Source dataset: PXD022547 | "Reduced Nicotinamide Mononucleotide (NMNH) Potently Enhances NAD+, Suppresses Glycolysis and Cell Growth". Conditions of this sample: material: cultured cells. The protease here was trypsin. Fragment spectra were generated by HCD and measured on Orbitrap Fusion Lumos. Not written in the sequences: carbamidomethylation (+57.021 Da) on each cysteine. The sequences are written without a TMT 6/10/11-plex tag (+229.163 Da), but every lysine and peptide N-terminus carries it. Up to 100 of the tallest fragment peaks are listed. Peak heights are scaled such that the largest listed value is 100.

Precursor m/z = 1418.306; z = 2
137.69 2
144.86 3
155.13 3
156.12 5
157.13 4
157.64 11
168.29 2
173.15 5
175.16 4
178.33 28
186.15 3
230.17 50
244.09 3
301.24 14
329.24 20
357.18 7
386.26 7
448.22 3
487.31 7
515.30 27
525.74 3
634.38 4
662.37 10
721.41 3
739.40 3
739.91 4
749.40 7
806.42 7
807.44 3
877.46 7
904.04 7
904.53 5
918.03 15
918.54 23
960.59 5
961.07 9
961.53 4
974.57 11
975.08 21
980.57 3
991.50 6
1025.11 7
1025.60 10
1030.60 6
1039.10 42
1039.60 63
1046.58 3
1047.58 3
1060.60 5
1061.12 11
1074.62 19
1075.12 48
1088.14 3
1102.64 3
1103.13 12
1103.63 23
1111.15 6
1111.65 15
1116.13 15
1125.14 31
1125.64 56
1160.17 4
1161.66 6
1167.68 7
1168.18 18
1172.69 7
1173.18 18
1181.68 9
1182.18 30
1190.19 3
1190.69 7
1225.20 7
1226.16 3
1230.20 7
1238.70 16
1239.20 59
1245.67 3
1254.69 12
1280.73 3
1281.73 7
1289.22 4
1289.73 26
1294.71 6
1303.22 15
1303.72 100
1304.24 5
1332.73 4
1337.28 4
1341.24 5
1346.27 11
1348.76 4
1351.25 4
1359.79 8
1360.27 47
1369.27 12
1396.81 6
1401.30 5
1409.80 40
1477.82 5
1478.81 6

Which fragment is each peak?
329.24 is b1 +V | 386.26 is b2 +G | 515.30 is b3 +E | 662.37 is b4 +F | 749.40 is b5 +S | 806.42 is b6 +G | 877.46 is b7 +A | 991.50 is b8 +N | 1348.76 is b9 +K | 739.40 is b10++ +E | 918.03 is b11++ +K | 974.57 is b12++ +L | 1039.10 is b13++ +E | 1074.62 is b14++ +A | 1125.14 is b15++ +T | 1181.68 is b16++ +I | 1238.70 is b17++ +N | 1303.22 is b18++ +E | 1245.67 is y19-NH3++ | 1116.13 is b15-H2O++ | 1172.69 is b16-H2O++ | 1173.18 is b16-NH3++ | 1230.20 is b17-NH3++ | 1294.71 is b18-NH3++ | 1351.25 is b19-NH3++ | 301.24 is a1 | 487.31 is a3 | 634.38 is a4 | 721.41 is a5 | 1409.80 is prec-NH3++ | 357.18 is internal INE | 230.17 is cleaved tag | 739.91 is b10++ isotope | 918.54 is b11++ isotope | 975.08 is b12++ isotope | 1039.60 is b13++ isotope | 1075.12 is b14++ isotope | 1125.64 is b15++ isotope

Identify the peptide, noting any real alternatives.
VGEFSGANKEKLEATINELV
ID confidence: 99%